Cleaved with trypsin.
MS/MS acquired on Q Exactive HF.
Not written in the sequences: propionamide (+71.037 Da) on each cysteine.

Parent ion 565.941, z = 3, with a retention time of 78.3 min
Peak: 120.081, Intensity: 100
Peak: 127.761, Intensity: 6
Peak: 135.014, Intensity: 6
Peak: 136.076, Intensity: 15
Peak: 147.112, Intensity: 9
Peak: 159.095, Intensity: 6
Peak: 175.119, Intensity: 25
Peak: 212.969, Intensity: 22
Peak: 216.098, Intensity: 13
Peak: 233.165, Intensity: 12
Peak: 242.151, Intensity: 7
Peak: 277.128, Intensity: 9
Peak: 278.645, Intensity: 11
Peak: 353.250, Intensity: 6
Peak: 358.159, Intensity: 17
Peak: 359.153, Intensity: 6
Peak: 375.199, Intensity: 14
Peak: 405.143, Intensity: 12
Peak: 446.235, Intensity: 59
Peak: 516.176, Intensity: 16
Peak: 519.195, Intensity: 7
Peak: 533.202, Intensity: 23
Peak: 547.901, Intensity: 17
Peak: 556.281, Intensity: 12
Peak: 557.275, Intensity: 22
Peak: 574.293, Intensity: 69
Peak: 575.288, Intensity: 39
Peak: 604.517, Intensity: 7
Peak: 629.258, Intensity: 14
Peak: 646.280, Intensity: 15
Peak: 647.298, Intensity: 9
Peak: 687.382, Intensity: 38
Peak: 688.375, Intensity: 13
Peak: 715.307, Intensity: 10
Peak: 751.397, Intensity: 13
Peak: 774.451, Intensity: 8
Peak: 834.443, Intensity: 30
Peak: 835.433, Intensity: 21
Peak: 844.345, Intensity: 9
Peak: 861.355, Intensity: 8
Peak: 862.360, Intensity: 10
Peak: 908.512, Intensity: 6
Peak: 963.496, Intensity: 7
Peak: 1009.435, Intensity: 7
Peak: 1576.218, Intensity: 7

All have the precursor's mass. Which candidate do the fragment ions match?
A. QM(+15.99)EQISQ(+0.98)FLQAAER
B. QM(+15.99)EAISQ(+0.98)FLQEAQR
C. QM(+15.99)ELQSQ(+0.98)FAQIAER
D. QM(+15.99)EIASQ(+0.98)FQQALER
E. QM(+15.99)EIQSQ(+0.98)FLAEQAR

Option: A; peptide: QM(+15.99)EQISQ(+0.98)FLQAAER.

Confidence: strong
Peak annotations:
- F immonium, 120.081
- y1, 175.119
- int(QI), 242.151
- y5-H2O²⁺, 278.645
- y3, 375.199
- b3, 405.143
- y4, 446.235
- b4-NH3, 516.176
- b4, 533.202
- y5-H2O, 556.281
- y5-NH3, 557.275
- y5, 574.293
- b5-NH3, 629.258
- b5, 646.280
- y6, 687.382
- b6-H2O, 715.307
- y7, 834.443
- b7-H2O, 844.345
- b7, 862.360
- y8, 963.496
- b8, 1009.435